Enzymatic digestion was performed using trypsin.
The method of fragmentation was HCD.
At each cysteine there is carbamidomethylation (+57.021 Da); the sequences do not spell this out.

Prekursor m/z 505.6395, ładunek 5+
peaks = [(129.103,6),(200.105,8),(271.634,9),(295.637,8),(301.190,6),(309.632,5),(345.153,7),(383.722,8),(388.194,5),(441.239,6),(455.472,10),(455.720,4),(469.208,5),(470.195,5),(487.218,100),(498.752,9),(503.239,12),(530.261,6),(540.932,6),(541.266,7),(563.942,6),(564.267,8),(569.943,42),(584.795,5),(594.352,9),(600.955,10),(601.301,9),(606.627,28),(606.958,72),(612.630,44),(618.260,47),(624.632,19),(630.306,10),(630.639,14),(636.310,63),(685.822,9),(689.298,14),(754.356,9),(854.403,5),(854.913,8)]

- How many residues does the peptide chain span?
  A total of 23 residues.

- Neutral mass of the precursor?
  2523.161 Da = 5 × (m/z − 1.00728).

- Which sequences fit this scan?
  1) KENDMAQSLHSDTADDTAHRPGK (99%)

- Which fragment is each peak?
  b4	487.218
y18+++	636.310
b5	618.260
y17+++	612.630
y16+++	569.943
b6	689.298
y14+++	503.239
y14++	754.356
y5	594.352
y9++	498.752
y13++	685.822
y7++	383.722
y16++ M+1	854.913
internal AQ	200.105
y15+++ M+1	541.266
b6++	345.153
y1-H2O	129.103
y8++	441.239
y15+++	540.932
y3	301.190
b5++	309.632
b4-H2O	469.208
y16++	854.403
b4-NH3	470.195
y11++	584.795

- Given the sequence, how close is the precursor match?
  Against the calculated m/z of 505.6354, the error is +8.0 ppm.

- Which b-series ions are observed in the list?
  b4, b5 and b6.

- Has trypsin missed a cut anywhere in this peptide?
  The sequence shows 1: after K1.